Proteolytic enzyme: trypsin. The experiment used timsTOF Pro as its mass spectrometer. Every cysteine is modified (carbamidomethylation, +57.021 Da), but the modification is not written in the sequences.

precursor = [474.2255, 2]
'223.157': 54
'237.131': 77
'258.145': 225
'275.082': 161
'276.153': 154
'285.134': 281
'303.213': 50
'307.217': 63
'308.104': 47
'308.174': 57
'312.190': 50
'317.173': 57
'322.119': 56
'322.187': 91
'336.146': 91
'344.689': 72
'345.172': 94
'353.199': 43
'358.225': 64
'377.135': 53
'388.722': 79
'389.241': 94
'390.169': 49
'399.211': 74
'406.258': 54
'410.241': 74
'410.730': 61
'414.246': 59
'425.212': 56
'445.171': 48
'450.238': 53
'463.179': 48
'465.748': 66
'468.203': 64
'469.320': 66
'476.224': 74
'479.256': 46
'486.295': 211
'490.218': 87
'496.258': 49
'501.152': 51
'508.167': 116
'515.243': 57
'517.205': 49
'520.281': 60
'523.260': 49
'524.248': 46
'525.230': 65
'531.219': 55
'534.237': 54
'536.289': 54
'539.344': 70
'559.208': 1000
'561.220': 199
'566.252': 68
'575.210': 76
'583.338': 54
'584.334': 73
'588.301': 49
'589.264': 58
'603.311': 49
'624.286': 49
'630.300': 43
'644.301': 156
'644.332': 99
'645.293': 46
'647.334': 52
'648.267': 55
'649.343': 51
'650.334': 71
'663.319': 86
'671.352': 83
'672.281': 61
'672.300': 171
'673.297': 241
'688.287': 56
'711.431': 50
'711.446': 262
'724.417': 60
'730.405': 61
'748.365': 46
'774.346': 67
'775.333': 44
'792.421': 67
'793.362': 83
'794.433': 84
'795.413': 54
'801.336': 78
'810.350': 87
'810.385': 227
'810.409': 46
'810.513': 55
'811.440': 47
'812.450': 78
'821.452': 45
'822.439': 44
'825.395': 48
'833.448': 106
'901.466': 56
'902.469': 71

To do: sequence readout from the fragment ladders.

The precursor m/z of 474.2255 at charge 2+ translates to a neutral mass of 946.436 Da.

Start at 19.018 (water plus a proton) and follow the y series from the C-terminus:
y2 276.153: +257.135 = tentatively A + W, or E + K, or R + T, order unknown
y3 389.241: +113.088 = L/I
y5 663.319: +274.078 = tentatively C(+57.02) + N, order unknown
y6 810.385: +147.066 = F
From the last y ion to the whole peptide (MH+): 137.06 = H

Stepping through the b ions from the N-terminus, beginning from a proton (1.007):
b2 285.134: +284.127 = tentatively F + H, order unknown
b3 445.171: +160.037 = C(+57.02)
b4 559.208: +114.037 = N
b5 672.300: +113.092 = L/I
b6 801.336: +129.036 = E
From the last b ion to the whole peptide (MH+ - H2O): 128.10 = K

The assignment is HFCNIEK, and calculation gives its mass as 946.433 Da. Telling L from I takes more than these masses.

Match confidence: high
Peak labels: y2 at 276.153; y3 at 389.241; y5 at 663.319; y6 at 810.385; b2 at 285.134; b3 at 445.171; b4 at 559.208; b5 at 672.300; b6 at 801.336; y2-H2O at 258.145; y5-H2O at 645.293; y6-NH3 at 793.362; a4 at 531.219; a5 at 644.301